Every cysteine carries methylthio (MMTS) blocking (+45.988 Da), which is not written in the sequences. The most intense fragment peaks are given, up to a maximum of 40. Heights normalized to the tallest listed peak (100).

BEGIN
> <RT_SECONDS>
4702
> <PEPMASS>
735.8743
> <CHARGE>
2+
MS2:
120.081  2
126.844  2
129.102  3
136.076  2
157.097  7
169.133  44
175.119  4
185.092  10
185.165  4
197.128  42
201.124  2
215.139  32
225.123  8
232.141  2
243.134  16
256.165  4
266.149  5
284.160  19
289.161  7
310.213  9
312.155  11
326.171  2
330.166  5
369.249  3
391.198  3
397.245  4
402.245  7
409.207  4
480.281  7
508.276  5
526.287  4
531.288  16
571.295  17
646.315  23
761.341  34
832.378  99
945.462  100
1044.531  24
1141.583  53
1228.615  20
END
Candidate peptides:
- ELSPVIADDELGGR | 99%
Formula: C62H103N17O24
Theoretical neutral mass: 1469.7362 Da
Measured neutral mass: 1469.734 Da
Annotated peaks: y1 +R (175.119) | y2 +G (232.141) | y3 +G (289.161) | y4 +L (402.245) | y5 +E (531.288) | y6 +D (646.315) | y7 +D (761.341) | y8 +A (832.378) | y9 +I (945.462) | y10 +V (1044.531) | y11 +P (1141.583) | y11(2+) (571.295) | y12 +S (1228.615) | b2 +EL (243.134) | b3 +S (330.166) | b5 +PV (526.287) | b2-H2O (225.123) | b3-H2O (312.155) | b4-H2O (409.207) | b5-H2O (508.276) | a2 (215.139) | internal SP-CO (157.097) | internal PV-CO (169.133) | internal SP (185.092) | internal PV (197.128) | internal LS (201.124) | internal SPV-H2O (266.149) | internal SPV (284.160) | internal PVI (310.213) | internal LSPV (397.245)

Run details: Species of origin: Marchantia polymorpha. Proteins were proteolysed with trypsin. Recorded with HCD fragmentation (instrument: Orbitrap Exploris 480).